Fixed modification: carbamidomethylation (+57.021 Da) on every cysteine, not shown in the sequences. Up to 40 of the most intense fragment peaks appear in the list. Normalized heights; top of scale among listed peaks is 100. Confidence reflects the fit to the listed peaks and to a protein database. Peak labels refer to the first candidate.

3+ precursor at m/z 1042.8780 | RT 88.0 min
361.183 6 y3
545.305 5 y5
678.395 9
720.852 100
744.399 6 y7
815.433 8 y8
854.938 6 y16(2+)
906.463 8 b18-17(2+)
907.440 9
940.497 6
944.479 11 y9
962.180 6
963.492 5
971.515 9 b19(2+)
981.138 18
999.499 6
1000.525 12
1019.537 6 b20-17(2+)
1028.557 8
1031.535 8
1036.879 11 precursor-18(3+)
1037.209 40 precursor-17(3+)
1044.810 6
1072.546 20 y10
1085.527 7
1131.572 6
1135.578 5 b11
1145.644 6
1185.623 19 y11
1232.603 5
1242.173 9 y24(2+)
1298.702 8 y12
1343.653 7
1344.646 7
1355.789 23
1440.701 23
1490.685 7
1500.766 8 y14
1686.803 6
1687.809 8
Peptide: QDTGELLGAHIIGIHASDLIQEAAQAIADR
Probability correct: 90%
Modifications: none
Molecular formula: C134H220N40O46
Intensity explained: 38%
Organism: Synechocystis sp.
Neutral mass: 3125.612 Da
Order not shown by the fragments: Q1-L6, L7-I11, I12-I14, H15-A16, S17-D18, A24-Q25, A26-I27, A28-R30

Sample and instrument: Derived from Synechocystis sp. PCC 6803 substr. GT-S. The study aims to model the structure of the cyanobacterial phycobilisome core and its coupling to the photosystems. Isolated phycobilisome core preparations were cross-linked with an isotope-coded cross-linker, and the cross-links were identified by mass spectrometry. The cross-link restraints were combined with homology modeling. Conditions of this sample: treatment: BS3 chemical cross-linking. Protein cleavage by trypsin. Instrument: Q Exactive HF.